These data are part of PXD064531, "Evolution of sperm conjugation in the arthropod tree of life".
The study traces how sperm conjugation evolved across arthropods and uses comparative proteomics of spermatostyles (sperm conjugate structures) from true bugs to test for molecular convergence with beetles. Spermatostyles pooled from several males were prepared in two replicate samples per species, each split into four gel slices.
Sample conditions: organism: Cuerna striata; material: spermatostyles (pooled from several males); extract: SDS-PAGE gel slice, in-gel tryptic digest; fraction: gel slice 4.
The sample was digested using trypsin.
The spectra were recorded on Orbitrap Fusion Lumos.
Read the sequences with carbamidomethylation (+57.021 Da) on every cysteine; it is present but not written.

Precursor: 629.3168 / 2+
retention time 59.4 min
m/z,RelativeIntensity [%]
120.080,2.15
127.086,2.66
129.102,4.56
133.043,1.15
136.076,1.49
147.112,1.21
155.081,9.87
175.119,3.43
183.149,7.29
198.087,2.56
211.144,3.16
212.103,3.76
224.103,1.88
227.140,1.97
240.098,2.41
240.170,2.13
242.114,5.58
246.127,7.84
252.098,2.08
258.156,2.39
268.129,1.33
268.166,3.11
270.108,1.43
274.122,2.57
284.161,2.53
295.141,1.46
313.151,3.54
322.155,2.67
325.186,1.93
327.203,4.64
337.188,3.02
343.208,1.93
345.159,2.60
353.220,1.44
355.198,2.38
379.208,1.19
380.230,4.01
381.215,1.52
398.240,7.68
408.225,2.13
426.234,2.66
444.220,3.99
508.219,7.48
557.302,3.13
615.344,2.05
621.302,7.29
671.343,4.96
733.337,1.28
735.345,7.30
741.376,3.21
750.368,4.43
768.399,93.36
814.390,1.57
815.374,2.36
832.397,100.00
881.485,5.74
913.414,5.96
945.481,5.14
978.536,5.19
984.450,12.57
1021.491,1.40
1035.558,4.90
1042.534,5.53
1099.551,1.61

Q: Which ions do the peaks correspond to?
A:
y1: 175.119
y2: 322.155
y4: 508.219
y5: 621.302
y6: 735.345
y7: 832.397
y8: 945.481
y9: 1042.534
y10: 1099.551
b4: 313.151
b5: 426.234
y2-CH4SO: 258.156
y4-CH4SO: 444.220
y5-CH4SO: 557.302
y6-CH4SO: 671.343
y7-CH4SO: 768.399
y7-H2O: 814.390
y7-NH3: 815.374
y8-CH4SO: 881.485
y9-CH4SO: 978.536
y10-CH4SO: 1035.558
b3-H2O: 198.087
b4-H2O: 295.141
b5-H2O: 408.225
a5: 398.240
internal SGP-H2O: 224.103
internal SGP: 242.114
internal GPL: 268.166
internal LPN: 325.186
internal SGPL: 355.198

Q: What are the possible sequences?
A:
1) ASGPLPNLGEM(ox)R (99%)